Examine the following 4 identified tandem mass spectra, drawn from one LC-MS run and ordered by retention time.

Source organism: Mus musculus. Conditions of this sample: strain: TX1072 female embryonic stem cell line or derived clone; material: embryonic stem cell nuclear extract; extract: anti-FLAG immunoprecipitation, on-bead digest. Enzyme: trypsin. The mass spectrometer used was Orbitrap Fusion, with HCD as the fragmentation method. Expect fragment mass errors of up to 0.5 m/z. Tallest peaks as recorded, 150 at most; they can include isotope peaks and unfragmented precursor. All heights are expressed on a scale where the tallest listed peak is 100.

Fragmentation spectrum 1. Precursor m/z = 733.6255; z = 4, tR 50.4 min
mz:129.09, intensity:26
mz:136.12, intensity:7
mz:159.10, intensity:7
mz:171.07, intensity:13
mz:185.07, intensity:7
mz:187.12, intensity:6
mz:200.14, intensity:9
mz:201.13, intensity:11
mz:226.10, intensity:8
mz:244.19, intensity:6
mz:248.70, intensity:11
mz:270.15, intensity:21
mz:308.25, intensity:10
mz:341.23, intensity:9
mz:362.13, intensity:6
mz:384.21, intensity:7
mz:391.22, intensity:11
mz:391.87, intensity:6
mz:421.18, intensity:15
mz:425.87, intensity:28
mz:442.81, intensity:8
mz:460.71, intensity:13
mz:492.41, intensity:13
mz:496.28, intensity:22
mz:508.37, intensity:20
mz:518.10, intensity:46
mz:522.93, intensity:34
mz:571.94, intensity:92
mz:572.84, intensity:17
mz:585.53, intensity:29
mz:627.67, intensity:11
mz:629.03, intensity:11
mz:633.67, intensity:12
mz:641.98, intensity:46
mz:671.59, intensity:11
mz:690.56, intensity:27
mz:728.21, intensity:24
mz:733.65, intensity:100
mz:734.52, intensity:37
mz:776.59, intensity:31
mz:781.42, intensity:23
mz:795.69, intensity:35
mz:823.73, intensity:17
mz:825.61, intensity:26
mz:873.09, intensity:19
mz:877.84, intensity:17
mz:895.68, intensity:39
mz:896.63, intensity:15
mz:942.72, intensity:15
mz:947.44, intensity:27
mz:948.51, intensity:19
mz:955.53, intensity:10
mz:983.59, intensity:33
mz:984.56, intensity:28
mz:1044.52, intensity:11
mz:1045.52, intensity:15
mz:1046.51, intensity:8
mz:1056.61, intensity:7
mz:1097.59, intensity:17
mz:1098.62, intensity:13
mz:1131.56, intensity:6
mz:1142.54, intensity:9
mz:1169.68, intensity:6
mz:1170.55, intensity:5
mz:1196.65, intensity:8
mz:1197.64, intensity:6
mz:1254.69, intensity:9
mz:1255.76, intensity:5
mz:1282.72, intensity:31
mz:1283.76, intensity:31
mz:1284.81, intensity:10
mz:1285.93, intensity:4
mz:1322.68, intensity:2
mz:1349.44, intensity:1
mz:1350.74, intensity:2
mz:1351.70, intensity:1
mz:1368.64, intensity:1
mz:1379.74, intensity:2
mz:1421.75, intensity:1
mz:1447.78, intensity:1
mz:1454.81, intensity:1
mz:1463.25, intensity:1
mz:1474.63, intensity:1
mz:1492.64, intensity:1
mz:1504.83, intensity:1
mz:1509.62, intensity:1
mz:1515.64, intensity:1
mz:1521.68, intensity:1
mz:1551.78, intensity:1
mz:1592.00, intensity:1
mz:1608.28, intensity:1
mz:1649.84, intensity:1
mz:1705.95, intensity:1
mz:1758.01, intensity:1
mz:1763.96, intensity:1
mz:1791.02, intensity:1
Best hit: AKQDLRAEEQLPPLLSPPS[Phospho]PSTPHSR, firm
Modifications: phosphorylation on S19; Calculated monoisotopic mass: 2930.4651 Da; Bonds covered: 9 of 25; Observed mass: 2930.473 Da
Fragment assignments: b2 at 200.14, y2-H2O at 244.19, y4(2+) at 248.70, y7(2+) at 391.22, y8-H3PO4(2+) at 425.87, y4 at 496.28, y15-H3PO4(3+) or y14(3+) at 518.10, y10-H3PO4(2+) at 522.93, y10(2+) at 571.94, b10(2+) at 585.53, b11(2+) at 641.98, b12(2+) at 690.56, y14-H3PO4(2+) or y13(2+) at 728.21, y15-H3PO4(2+) or y14(2+) at 776.59, y7 at 781.42, b14(2+) at 795.69, y15(2+) at 825.61, y16-H2O(2+) at 873.09, b16(2+) at 895.68, y9-H3PO4 at 947.44, b18-H2O(2+) at 983.59, y10-H3PO4 at 1044.52, y9 at 1045.52, y9 iso1 at 1046.51, y11-H3PO4 at 1131.56, y10 at 1142.54, a11 at 1254.69, b11 at 1282.72, b11 iso1 at 1283.76, y14-H3PO4 at 1454.81, y15-H3PO4 at 1551.78, y15 at 1649.84

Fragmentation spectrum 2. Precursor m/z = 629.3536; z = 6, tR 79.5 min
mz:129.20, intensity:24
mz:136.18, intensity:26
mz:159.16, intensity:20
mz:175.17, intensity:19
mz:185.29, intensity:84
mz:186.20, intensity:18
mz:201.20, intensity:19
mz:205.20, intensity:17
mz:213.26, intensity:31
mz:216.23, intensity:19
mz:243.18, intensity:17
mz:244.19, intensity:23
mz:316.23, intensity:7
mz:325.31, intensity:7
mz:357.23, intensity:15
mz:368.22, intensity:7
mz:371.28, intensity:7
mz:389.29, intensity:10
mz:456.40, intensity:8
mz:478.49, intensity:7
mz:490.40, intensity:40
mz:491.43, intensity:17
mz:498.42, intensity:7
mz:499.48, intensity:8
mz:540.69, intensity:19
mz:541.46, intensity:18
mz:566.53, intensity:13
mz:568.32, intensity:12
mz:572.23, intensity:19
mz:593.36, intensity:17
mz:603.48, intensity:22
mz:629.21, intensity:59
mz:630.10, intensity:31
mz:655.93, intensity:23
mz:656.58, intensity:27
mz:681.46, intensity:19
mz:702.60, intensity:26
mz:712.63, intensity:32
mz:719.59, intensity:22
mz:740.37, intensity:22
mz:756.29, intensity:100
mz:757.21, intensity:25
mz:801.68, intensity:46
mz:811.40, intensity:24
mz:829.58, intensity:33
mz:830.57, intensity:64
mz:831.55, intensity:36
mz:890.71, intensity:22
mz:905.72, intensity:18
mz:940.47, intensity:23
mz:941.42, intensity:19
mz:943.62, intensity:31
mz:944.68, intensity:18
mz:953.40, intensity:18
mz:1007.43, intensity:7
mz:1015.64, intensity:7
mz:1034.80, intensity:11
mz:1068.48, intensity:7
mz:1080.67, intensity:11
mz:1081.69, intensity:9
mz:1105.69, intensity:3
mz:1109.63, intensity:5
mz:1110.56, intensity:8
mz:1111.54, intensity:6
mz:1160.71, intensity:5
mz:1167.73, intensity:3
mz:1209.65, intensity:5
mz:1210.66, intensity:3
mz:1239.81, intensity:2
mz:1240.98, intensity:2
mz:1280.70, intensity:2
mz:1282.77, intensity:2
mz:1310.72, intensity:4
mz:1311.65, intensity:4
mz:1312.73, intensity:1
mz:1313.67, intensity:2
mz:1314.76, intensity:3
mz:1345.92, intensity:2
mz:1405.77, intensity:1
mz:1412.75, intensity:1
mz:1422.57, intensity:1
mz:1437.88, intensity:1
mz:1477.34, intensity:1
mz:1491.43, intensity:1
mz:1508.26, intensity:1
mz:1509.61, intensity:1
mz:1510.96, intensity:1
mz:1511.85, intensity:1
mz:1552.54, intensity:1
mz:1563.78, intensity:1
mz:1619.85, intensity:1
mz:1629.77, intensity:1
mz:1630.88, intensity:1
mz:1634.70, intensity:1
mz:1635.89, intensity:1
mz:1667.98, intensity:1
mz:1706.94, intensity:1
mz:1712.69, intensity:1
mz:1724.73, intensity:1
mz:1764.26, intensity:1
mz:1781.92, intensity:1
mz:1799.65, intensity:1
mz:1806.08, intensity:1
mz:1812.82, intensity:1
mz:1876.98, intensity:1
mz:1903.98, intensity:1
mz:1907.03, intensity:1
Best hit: VLNELTQLKQLVDAHKENSVSITEHLQVITTLR picked at isotope +1, good
Modifications: none; Calculated monoisotopic mass: 3769.0738 Da; Bonds covered: 17 of 32; Observed mass: 3770.078 Da (M+1 peak)
Fragment assignments: y1 at 175.17, a2 at 185.29, b2 at 213.26, y3-H2O at 371.28, y3 at 389.29, b4 at 456.40, y4 at 490.40, y4 iso1 at 491.43, y5 at 603.48, y11(2+) at 655.93, y6 at 702.60, y12(2+) at 712.63, y13(2+) at 756.29, y7 at 830.57, y7 iso1 at 831.55, y8 at 943.62, y8 iso1 at 944.68, y18(2+) at 1034.80, y9 at 1080.67, y29(3+) at 1105.69, b10 at 1167.73, y10 at 1209.65, y10 iso1 at 1210.66, b11 at 1280.70, y11 at 1310.72, y11 iso1 at 1311.65, y13 at 1510.96

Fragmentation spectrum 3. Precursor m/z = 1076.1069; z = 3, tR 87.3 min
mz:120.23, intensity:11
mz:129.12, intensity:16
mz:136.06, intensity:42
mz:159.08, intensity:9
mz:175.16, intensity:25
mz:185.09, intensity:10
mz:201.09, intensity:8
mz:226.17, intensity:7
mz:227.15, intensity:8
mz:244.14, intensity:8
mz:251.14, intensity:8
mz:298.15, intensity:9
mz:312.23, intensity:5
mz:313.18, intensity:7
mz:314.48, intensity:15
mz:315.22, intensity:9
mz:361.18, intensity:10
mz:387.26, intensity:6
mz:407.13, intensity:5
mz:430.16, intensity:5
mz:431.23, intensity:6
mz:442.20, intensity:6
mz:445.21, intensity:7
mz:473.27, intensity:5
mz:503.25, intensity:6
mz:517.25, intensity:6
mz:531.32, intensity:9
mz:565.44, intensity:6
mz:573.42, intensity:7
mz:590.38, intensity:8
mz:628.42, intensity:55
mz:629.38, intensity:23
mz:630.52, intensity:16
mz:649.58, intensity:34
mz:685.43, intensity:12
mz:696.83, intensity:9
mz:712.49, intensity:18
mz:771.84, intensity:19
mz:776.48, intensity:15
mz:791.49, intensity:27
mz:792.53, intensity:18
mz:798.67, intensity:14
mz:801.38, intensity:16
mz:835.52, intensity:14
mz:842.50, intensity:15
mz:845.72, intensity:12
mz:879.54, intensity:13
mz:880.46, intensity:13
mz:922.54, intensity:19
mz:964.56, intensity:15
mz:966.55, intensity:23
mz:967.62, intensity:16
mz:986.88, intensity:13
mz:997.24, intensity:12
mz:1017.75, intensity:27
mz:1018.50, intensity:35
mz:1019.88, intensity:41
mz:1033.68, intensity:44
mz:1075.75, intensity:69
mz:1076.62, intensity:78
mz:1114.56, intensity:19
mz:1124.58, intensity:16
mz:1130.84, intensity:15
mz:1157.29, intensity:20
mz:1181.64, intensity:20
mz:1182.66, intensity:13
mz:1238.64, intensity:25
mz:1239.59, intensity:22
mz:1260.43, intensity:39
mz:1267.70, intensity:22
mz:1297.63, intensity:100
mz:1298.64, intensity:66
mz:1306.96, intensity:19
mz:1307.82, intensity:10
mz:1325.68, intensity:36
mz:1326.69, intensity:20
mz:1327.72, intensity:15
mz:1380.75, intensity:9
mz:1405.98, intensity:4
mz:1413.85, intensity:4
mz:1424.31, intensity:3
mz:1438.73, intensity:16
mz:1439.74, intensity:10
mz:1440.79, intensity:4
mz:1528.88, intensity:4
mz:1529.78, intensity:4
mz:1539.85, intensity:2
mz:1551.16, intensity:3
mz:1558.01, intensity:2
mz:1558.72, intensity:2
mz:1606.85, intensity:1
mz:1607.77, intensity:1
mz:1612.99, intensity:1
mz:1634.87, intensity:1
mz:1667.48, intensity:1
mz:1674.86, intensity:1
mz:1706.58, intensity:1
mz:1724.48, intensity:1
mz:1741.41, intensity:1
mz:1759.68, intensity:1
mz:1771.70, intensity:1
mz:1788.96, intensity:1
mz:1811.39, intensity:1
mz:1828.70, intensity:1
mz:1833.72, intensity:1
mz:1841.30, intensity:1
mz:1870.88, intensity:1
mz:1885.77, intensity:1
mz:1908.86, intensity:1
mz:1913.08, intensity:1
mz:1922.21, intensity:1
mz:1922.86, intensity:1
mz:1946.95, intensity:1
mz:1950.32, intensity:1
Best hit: SPQENEDDDDDYQMFVPSFSSSDLNSTR picked at isotope +1, good
Modifications: none; Calculated monoisotopic mass: 3224.3000 Da; Bonds covered: 12 of 27; Observed mass: 3225.299 Da (M+1 peak)
Fragment assignments: immonium F at 120.23, immonium Y at 136.06, y1 at 175.16, b2 at 185.09, b3 at 313.18, b4 at 442.20, y5 at 590.38, y12(2+) at 649.58, b6 at 685.43, b12(2+) at 712.49, b13(2+) at 776.48, y8 at 879.54, y9 at 966.55, y9 iso1 at 967.62, b19(2+) at 1130.84, b11 at 1260.43, y12 at 1297.63, y12 iso1 at 1298.64, y15 at 1674.86

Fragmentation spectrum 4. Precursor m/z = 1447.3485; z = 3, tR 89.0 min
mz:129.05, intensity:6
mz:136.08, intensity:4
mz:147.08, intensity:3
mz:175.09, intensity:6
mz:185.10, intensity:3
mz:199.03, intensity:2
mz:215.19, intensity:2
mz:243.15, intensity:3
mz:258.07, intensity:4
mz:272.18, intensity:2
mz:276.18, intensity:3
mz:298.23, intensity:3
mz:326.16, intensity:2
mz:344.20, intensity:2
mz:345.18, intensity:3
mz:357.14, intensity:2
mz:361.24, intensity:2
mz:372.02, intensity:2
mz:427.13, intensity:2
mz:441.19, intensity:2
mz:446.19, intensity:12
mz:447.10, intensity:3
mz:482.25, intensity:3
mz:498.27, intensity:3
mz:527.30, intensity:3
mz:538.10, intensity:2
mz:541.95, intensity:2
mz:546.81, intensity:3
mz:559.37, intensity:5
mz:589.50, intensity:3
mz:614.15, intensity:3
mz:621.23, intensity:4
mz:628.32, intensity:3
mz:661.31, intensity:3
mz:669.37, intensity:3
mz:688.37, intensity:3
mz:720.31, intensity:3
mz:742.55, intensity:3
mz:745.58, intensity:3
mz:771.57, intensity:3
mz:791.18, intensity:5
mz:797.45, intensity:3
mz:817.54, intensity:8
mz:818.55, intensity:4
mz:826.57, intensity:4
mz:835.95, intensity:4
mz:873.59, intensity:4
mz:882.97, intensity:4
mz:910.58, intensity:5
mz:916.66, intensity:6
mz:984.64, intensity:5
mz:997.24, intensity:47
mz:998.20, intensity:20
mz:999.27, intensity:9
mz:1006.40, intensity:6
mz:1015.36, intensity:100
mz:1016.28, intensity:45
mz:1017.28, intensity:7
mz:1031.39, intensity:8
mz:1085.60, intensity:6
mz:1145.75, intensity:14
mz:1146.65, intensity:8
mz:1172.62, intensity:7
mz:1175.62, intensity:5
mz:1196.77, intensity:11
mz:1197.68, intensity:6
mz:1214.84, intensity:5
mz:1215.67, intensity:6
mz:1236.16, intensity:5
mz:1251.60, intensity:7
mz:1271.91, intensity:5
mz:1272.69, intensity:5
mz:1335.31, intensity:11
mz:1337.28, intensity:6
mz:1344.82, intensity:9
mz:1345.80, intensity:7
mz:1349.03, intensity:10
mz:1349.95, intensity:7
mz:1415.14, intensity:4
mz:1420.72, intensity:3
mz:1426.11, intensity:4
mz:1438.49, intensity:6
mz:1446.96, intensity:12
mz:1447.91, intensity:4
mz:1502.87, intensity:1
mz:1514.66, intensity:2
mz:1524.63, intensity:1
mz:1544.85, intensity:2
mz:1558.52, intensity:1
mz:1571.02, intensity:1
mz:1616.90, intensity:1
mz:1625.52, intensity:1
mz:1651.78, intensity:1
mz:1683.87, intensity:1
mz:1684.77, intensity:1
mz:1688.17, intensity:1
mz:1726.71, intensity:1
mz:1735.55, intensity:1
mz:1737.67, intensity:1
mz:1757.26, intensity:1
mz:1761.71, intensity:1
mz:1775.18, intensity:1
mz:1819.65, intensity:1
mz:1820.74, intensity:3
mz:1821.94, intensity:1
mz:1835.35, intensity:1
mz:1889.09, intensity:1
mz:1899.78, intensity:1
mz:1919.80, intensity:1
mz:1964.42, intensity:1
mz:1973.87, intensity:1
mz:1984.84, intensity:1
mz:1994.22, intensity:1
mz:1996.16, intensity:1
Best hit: KNPSNQSSLESDSNYPSISTSEIGDTEDALQQVEEIGIEK picked at isotope +1, good
Modifications: none; Calculated monoisotopic mass: 4338.0147 Da; Bonds covered: 12 of 39; Observed mass: 4339.024 Da (M+1 peak)
Fragment assignments: immonium Y at 136.08, y1 at 147.08, a2 at 215.19, b2 at 243.15, y2 at 276.18, b4 at 427.13, y4 at 446.19, y4 iso1 at 447.10, y5 at 559.37, b6 at 669.37, y6 at 688.37, y7 at 817.54, y7 iso1 at 818.55, y8 at 916.66, b10 at 1085.60, y25(2+) at 1344.82, b15 at 1651.78